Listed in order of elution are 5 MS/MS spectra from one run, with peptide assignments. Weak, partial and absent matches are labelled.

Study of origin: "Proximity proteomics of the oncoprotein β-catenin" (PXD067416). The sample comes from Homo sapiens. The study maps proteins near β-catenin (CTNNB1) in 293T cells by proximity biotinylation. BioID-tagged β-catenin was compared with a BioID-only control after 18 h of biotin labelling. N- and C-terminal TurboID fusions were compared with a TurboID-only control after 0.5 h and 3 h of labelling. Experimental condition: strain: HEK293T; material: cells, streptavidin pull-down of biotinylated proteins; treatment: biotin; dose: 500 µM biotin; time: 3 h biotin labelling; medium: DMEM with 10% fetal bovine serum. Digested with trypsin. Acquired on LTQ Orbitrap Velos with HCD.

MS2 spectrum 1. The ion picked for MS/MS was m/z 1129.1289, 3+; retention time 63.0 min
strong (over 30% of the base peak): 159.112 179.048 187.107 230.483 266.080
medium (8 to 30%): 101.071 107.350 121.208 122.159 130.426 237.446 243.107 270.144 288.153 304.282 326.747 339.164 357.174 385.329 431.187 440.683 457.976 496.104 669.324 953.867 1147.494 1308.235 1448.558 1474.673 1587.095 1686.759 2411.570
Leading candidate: not identified

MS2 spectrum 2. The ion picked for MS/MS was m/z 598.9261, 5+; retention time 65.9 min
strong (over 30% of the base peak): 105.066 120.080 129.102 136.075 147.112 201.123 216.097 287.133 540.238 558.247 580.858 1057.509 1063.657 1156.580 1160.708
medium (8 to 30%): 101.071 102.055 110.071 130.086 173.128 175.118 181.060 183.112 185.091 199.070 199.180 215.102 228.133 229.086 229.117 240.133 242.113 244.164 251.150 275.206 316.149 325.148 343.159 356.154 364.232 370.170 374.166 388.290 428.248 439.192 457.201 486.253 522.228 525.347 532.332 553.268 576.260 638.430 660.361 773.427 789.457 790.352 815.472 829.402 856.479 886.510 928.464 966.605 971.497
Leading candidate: SQASTTVDINTQVEKEVPPGSAIIHIKK, 90%
Bond coverage: 13 of 27 | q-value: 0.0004
Peak identities: imm Q 101.071; imm E 102.055; imm H 110.071; y1-H2O 129.102; y1-NH3 130.086; y1 147.112; int(TV-CO) 173.128; int(TV-H2O) 183.112; b2-NH3 199.070; int(TV) 201.123; int(VD) 215.102; b2 216.097; int(IN) 228.133; int(DI) 229.117; int(PGS) 242.113; int(IH) 251.150; y2 275.206; b3 287.133; int(TVD) 316.149; int(DIN) 343.159; b4-H2O 356.154; int(IIH) 364.232; b4 374.166; y3 388.290; b5-H2O 457.201; int(VEKE) 486.253; y4 525.347; y10²⁺ 532.332; b6-H2O 558.247; b6 576.260; y11²⁺ 580.858; y5 638.430; b8 790.352; y9 966.605; y10 1063.657; y11 1160.708

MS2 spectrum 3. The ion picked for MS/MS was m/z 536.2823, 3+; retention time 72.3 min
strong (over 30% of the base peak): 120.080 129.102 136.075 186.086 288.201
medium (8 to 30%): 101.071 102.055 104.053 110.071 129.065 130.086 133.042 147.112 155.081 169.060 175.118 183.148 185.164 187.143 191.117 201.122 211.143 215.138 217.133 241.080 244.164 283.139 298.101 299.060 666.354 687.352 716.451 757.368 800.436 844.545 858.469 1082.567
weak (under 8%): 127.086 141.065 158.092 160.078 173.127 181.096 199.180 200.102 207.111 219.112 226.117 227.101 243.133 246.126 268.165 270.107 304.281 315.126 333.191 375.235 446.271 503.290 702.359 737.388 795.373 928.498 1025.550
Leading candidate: GQEPLGPGALHFDLR, 98%
Bond coverage: 9 of 14 | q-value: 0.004
Peak identities: imm Q 101.071; imm E 102.055; imm H 110.071; imm F 120.080; a2 158.092; b2-NH3 169.060; y1 175.118; b2 186.086; int(PGA) 226.117; int(PLG) 268.165; int(GPGA) 283.139; y2 288.201; b3-NH3 298.101; b3 315.126; y5 687.352; y6 800.436; y8 928.498; y9 1025.550; y10 1082.567

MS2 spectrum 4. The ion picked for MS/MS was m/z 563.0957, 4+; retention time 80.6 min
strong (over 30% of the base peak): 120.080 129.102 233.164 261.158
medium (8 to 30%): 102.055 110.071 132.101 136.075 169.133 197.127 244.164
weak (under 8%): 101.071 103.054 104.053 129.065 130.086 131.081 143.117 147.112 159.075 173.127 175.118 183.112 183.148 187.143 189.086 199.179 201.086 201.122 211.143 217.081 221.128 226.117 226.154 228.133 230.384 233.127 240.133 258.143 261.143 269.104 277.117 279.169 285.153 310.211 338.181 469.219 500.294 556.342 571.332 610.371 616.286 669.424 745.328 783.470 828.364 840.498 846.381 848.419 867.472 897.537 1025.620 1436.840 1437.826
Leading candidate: FLIPVLNGLEKKEVIQALPK, 90%
Bond coverage: 8 of 19 | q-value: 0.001
Peak identities: imm Q 101.071; imm E 102.055; imm F 120.080; y1-H2O 129.102; y1-NH3 130.086; y1 147.112; int(PV-CO) 169.133; int(IP-CO) 183.148; int(PV) 197.127; int(IP) 211.143; y2-H2O 226.154; int(LN) 228.133; a2 233.164; int(EK-H2O) 240.133; y2 244.164; int(EK) 258.143; b2 261.158; int(LNG) 285.153; int(IPV) 310.211; y5 556.342; y6 669.424; y15²⁺ 840.498; y8 897.537; y9 1025.620

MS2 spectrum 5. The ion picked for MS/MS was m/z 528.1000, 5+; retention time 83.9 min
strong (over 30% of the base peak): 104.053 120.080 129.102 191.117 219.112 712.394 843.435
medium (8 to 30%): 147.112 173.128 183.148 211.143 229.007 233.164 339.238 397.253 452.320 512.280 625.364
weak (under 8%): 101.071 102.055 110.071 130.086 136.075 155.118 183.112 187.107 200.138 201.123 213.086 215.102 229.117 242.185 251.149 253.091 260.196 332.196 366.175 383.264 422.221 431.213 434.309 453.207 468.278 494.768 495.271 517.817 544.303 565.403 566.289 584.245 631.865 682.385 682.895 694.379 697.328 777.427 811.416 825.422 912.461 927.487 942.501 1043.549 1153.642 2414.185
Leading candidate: AFLPIKLPEKLDVETVMSIDHLK, 99%
Bond coverage: 12 of 22 | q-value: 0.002
Peak identities: imm E 102.055; imm M 104.053; imm H 110.071; imm F 120.080; y1-H2O 129.102; y1-NH3 130.086; y1 147.112; int(TV-CO) 173.128; int(TV-H2O) 183.112; int(LP-CO) 183.148; int(DV-CO) 187.107; a2 191.117; int(TV) 201.123; int(LP) 211.143; int(DV) 215.102; b2 219.112; int(LD) 229.117; y2-H2O 242.185; int(HL) 251.149; int(DH) 253.091; y2 260.196; b3 332.196; int(PIK) 339.238; int(IDH) 366.175; y3 397.253; y7²⁺ 422.221; int(LPIK) 452.320; int(SIDH) 453.207; int(KLPE) 468.278; y4 512.280; y5 625.364; y6-H2O 694.379; y6 712.394; y7-H2O 825.422; y7 843.435; y16²⁺ 927.487; y8 942.501; y9 1043.549